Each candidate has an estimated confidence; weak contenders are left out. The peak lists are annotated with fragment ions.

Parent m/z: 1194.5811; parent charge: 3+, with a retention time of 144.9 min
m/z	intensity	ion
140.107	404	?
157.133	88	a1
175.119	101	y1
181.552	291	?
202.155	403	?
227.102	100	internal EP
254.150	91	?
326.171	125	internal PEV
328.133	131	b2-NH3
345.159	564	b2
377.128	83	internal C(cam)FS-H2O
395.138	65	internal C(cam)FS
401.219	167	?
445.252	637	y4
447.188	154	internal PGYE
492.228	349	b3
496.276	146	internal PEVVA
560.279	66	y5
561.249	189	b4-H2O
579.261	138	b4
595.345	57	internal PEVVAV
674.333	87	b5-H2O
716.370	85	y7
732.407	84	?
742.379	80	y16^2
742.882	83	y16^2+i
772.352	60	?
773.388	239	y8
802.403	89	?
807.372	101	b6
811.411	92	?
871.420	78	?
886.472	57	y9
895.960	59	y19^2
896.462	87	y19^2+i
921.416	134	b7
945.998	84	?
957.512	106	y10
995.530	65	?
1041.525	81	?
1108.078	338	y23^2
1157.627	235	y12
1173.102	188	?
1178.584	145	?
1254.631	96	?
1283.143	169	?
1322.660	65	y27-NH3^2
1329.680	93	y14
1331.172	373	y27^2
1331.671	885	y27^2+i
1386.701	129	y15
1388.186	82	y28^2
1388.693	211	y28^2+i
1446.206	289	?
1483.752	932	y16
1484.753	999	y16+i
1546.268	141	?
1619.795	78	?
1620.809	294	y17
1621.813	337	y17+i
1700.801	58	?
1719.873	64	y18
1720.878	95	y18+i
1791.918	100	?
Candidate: K(prop)C(cam)FSIDNPGYEPEVVAVHPGGDTVAIGGVDGNVR, 90%
Mods: propionylation on K1 and carbamidomethylation on C2
Monoisotopic mass: 3580.7256 Da
Intensity explained: 74%
Cleavages seen: 20 of 33
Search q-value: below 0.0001
Protein match: WD repeat-containing protein 1 (WDR1, O75083)
Precursor neutral mass: 3580.721 Da
Residues whose order the peaks leave open: K1-C2, I5-D6, P8-E11, P12-V15, G21-D22, T23-V24, G28-V29, G31-V33

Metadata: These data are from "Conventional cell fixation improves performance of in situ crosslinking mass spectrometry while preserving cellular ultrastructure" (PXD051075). Species in the dataset: Escherichia coli and Homo sapiens. Experimental condition: strain: A549; material: cells; treatment: 4% formaldehyde fixation; dose: 1 mM labeling reagent; time: 30 min labeling; medium: Ham's F-12K with 10% FBS. Peptides were generated by digestion with trypsin. The instrument in this experiment was Orbitrap Eclipse; ions were fragmented by HCD.